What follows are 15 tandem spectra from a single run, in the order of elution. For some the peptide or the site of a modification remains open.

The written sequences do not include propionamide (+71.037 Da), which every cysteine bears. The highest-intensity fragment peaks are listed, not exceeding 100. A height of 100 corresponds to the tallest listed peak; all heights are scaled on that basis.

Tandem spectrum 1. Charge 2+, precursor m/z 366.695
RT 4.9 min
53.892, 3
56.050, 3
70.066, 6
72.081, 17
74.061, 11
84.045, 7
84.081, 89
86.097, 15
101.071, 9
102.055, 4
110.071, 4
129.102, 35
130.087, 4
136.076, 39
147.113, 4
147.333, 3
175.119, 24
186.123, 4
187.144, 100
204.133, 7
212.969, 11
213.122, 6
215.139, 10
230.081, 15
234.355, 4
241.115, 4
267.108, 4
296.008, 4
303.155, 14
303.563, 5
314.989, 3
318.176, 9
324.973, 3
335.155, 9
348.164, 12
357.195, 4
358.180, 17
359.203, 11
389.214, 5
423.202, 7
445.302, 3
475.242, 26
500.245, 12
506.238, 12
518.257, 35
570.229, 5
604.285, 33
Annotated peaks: a2 (187.144), immonium K-NH3 (84.081), y1-H2O (129.102), y5 (518.257), prec-NH3++ (358.180), immonium L/I (86.097), y5-H2O (500.245), a1 (74.061), b2 (215.139), y3 (318.176), y2 (204.133), immonium E-H2O (84.045), y4 (389.214), immonium E (102.055), y1 (147.113), y2-H2O (186.123), y1-NH3 (130.087)
Peptide candidates:
1. TIEANGK	85%

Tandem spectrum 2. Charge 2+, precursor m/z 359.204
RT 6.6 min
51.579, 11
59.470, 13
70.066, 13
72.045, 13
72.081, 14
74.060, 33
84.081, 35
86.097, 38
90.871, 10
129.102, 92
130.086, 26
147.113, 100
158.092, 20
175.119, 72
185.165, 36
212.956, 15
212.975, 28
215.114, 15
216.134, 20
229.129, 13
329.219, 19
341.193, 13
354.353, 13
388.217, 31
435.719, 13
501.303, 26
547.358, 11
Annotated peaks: no ion series assigned
Peptide candidates: not identified

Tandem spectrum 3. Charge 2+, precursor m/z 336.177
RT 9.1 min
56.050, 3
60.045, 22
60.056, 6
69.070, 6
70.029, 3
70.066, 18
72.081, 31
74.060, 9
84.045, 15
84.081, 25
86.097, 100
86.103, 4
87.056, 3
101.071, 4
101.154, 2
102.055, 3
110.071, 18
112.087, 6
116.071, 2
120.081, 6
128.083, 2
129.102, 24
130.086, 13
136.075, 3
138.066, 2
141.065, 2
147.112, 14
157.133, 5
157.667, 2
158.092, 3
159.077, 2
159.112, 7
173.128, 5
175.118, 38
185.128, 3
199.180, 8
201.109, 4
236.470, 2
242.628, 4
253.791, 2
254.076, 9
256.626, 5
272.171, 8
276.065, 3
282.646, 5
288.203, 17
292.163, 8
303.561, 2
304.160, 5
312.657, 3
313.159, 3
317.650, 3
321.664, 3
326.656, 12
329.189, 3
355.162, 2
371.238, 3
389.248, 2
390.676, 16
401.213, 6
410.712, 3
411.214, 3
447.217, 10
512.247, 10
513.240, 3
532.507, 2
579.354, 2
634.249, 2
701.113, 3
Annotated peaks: no ion series assigned
Peptide candidates: no confident match

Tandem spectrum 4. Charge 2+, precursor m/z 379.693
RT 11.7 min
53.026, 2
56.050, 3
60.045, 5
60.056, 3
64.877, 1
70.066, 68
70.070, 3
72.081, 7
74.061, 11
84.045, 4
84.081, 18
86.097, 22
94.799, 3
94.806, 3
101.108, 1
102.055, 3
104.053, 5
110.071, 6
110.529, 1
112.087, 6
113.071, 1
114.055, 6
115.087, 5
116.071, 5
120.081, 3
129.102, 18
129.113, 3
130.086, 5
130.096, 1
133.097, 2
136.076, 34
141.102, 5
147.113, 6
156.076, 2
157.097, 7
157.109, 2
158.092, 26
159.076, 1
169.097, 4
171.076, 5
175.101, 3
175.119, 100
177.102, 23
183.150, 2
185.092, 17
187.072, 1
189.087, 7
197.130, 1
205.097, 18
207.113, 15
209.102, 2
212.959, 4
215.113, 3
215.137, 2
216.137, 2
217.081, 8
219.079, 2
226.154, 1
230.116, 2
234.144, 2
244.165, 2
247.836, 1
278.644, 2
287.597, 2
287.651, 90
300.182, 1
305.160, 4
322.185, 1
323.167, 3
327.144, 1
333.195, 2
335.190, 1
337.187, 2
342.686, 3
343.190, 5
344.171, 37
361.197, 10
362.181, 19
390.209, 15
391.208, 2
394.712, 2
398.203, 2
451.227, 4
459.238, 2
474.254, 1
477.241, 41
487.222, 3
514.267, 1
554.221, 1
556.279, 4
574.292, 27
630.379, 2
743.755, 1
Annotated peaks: y1 (175.119), y6++ (287.651), immonium P (70.066), y5 (477.241), y6 (574.292), y1-NH3 (158.092), b2 (185.092), y4 (390.209), a2 (157.097), immonium R-NH3 (112.087), b1 (114.055), internal-AP-CO (141.102), immonium S (60.045), internal-AP (169.097), y6-H2O (556.279), y7++ (323.167), immonium R (129.113), y6-H2O++ (278.644), y5-H2O++ (230.116), y1-H2O (157.109), internal-SA (159.076)
Peptide candidates:
1. [Acetyl]-AAPSGSAR	65%

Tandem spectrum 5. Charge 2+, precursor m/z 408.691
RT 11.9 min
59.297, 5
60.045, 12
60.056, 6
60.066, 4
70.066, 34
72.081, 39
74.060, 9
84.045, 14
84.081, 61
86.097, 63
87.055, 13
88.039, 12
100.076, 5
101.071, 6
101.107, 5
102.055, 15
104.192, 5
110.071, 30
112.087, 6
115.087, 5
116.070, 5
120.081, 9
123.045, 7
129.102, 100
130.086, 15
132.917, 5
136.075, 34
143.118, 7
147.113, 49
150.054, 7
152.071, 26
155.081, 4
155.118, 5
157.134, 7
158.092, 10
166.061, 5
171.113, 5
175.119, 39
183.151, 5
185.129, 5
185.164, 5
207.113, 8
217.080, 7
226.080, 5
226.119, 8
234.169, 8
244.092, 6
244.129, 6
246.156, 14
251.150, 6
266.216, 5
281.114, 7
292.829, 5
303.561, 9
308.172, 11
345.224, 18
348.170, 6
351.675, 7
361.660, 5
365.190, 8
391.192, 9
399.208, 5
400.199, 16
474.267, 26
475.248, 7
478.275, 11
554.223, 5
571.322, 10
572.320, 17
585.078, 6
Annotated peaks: no ion series assigned
Peptide candidates: unassigned

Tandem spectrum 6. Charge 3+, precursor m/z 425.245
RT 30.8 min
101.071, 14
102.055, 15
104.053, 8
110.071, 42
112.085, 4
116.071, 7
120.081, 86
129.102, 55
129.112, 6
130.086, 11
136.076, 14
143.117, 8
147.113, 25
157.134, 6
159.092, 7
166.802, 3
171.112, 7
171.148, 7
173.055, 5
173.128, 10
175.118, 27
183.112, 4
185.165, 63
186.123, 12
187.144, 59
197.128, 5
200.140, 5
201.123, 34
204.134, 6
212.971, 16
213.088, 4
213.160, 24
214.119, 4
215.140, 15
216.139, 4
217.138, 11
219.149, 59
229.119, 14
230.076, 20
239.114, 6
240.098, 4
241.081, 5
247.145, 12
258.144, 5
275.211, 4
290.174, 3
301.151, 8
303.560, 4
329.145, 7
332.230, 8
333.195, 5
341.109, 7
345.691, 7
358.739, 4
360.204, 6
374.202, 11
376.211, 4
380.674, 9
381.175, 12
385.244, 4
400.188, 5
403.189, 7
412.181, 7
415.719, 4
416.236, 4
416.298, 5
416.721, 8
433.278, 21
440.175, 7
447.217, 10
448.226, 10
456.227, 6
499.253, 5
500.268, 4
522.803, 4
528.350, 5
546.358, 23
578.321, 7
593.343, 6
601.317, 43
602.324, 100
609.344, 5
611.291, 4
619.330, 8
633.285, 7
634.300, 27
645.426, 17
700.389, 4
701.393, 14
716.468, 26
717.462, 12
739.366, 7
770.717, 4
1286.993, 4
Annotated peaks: no ion series assigned
Peptide candidates: no confident match

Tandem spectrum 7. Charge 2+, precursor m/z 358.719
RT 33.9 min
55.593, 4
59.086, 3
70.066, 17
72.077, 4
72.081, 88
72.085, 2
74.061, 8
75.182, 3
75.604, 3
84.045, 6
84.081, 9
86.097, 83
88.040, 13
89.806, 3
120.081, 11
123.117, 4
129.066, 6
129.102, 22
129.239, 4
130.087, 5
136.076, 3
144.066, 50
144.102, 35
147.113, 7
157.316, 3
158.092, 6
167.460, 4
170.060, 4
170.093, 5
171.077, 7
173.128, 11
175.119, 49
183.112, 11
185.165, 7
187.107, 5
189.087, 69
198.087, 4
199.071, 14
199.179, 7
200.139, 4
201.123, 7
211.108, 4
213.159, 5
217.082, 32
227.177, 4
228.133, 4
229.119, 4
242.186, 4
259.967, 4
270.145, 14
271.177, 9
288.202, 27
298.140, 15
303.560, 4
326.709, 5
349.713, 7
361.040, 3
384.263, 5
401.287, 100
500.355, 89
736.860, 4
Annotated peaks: immonium L/I (86.097), y1-H2O (129.102), b2-NH3 (183.112), immonium K-NH3 (84.081), b3 (271.177), y1 (147.113), prec-H2O++ (349.713), immonium E-H2O (84.045), y2-NH3 (187.107), b4 (384.263), y1-NH3 (130.087), b2 (200.139)
Peptide candidates:
1. KAALEGK	35%

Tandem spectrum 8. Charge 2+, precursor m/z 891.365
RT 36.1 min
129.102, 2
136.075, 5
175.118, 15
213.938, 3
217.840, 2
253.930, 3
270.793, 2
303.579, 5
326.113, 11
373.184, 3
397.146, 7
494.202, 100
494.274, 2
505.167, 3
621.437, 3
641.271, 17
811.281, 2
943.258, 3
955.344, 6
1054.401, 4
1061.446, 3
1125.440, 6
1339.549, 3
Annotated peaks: y1 (175.118), y9 (955.344), y11 (1125.440), immonium Y (136.075), y10 (1054.401), y11-CH4SO (1061.446), y7 (811.281)
Peptide candidates:
1. GSYSYVAVGSSGDDM[Oxidation]DR	90%

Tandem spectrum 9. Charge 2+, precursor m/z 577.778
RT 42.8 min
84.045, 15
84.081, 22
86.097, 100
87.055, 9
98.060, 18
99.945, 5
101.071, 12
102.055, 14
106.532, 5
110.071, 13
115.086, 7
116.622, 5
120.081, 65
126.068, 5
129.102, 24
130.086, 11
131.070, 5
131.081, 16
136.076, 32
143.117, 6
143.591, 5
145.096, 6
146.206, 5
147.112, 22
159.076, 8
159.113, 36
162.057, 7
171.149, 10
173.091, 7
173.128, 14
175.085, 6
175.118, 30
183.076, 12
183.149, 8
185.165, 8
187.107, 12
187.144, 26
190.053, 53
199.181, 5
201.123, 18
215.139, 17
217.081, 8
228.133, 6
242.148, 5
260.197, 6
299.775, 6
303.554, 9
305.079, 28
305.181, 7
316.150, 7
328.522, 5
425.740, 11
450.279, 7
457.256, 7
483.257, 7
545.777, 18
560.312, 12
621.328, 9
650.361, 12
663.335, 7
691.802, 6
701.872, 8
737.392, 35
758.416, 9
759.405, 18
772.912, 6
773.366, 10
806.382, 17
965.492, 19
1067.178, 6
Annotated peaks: immonium L/I (86.097), immonium F (120.081), b1 (190.053), y6 (737.392), y1 (175.118), b2 (305.079), immonium K-NH3 (84.081), y8 (965.492), prec-CH4SO++ (545.777), immonium E-H2O (84.045), immonium E (102.055), y5 (650.361), y7++ (425.740), y3 (450.279), y8++ (483.257), internal-DLS (316.150), a1 (162.057)
Peptide candidates:
1. [Acetyl]-M[Oxidation]DLSAEFKR	70%

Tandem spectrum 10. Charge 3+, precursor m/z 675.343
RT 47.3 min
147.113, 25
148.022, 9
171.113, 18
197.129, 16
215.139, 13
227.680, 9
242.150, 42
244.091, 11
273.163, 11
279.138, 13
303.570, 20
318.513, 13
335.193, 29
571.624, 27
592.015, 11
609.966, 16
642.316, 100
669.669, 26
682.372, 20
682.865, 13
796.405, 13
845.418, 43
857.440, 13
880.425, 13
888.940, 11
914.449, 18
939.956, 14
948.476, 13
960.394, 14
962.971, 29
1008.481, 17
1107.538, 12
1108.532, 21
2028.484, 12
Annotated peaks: y16+++ (642.316), b14++ (845.418), y16++ (962.971), y3 (335.193), y14+++ (571.624), prec-NH3+++ (669.669), y1 (147.113), y11++ (682.372), y15++ (914.449), y15+++ (609.966), b2 (197.129), b15-NH3++ (880.425), b15++ (888.940)
Peptide candidates:
1. VPDFSDYRRPEVLDSTK	90%

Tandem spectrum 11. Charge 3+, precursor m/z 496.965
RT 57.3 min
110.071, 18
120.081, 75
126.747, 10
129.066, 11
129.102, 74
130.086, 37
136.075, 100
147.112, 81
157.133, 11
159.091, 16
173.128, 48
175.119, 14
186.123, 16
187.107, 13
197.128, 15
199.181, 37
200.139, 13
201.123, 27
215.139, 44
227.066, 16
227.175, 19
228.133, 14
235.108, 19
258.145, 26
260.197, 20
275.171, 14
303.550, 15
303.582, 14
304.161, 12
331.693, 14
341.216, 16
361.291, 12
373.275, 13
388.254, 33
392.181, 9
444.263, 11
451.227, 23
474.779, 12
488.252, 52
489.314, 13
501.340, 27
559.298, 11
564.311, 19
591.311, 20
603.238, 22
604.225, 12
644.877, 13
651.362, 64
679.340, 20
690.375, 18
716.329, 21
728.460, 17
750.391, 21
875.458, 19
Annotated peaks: immonium Y (136.075), y1 (147.112), y1-H2O (129.102), y1-NH3 (130.086), y3 (388.254), y4 (501.340), y2-NH3 (258.145), b5 (591.311), b8 (875.458), b6 (690.375), y6 (728.460), internal-NLL (341.216), y2 (275.171), b4-H2O (444.263)
Peptide candidates:
1. YGKLEVANLLLQK	99%

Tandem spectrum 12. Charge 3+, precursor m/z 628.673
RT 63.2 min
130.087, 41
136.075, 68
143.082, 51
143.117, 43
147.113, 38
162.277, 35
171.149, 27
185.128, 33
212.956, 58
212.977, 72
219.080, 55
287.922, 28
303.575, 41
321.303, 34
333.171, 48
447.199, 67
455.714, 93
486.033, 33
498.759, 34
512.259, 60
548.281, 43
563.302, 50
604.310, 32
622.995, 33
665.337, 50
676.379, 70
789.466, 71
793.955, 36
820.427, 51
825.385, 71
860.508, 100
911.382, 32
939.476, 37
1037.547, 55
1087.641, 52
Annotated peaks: no ion series assigned
Peptide candidates: none found

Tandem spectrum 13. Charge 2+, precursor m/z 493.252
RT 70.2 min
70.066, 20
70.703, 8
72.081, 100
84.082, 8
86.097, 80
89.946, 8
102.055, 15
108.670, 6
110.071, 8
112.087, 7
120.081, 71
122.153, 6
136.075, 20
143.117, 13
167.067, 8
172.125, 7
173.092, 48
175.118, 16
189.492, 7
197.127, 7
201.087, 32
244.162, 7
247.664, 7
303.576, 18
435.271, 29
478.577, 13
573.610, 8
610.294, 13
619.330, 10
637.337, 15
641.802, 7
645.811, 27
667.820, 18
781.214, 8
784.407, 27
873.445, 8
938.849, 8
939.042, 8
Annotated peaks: no ion series assigned
Peptide candidates: unidentified

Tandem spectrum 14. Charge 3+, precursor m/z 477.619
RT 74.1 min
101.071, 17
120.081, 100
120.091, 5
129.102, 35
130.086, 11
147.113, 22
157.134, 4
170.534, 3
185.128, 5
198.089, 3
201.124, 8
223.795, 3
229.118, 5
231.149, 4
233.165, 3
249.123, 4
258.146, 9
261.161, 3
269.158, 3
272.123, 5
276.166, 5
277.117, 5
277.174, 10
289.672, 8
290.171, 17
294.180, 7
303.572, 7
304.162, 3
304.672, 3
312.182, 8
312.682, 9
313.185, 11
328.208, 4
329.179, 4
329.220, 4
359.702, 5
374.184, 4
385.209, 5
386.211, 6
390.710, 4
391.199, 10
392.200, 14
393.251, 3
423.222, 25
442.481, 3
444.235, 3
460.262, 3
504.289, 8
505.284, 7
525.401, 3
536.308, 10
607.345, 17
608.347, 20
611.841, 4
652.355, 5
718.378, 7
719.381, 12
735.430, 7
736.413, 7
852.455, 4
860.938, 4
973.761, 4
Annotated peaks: no ion series assigned
Peptide candidates: unknown

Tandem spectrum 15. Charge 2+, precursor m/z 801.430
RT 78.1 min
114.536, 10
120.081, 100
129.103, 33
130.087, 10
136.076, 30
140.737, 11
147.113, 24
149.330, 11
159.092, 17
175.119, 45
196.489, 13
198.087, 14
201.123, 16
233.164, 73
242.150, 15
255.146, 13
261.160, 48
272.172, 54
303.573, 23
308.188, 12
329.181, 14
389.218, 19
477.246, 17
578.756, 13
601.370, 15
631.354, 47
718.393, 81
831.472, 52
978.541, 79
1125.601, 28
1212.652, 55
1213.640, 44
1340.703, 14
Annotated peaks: no ion series assigned
Peptide candidates: no confident match
A peptide near this m/z would explain some peaks: FLQSFFISPYVPR/2 at m/z 800.93, with y1 (175.119), b2 (261.160), y2 (272.172), b3 (389.218), y5 (631.354), y6 (718.393), y7 (831.472), y8 (978.541), y11 (1340.703)

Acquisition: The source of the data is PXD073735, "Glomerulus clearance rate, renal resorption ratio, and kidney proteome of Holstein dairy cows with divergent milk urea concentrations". Taxon: Bos taurus. Conditions of this sample: strain: German Holstein; material: kidney cortex and medulla; medium: total mixed ration, 15% crude protein. Cleaved with trypsin. Instrument: Q Exactive HF.